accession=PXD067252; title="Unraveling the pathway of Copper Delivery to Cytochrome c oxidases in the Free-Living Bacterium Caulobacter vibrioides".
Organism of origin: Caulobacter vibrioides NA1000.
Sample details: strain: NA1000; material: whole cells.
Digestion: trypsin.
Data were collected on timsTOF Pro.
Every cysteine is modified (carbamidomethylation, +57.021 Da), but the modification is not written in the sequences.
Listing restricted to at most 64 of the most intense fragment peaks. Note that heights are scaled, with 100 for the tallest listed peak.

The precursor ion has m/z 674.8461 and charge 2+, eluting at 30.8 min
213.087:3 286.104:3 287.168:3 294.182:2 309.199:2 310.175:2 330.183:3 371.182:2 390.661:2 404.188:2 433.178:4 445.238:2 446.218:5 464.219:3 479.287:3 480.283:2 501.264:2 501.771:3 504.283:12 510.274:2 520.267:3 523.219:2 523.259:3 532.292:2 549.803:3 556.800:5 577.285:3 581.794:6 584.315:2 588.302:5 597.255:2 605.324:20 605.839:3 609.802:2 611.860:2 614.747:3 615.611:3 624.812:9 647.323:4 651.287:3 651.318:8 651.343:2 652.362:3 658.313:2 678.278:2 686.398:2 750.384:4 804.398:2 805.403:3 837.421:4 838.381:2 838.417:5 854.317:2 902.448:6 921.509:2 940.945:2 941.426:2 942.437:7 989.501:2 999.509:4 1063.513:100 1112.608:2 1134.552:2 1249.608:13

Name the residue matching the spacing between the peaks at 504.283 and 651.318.
With a residue mass of 147.035, methionine (M) with oxidation matches the gap of 147.035.

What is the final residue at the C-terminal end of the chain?
Lysine, written K.

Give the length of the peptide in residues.
12 residues in total.

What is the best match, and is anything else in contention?
SVVPESVM(ox)PPYK (near certain, 98%)

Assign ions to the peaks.
310.175: y2
504.283: y4
523.259: y9-H2O++
581.794: y10++
651.318: y5
750.384: y6
837.421: y7
999.509: y9-CH4SO
1063.513: y9

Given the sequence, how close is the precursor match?
theoretical_mz=674.8445; error=+2.4 ppm.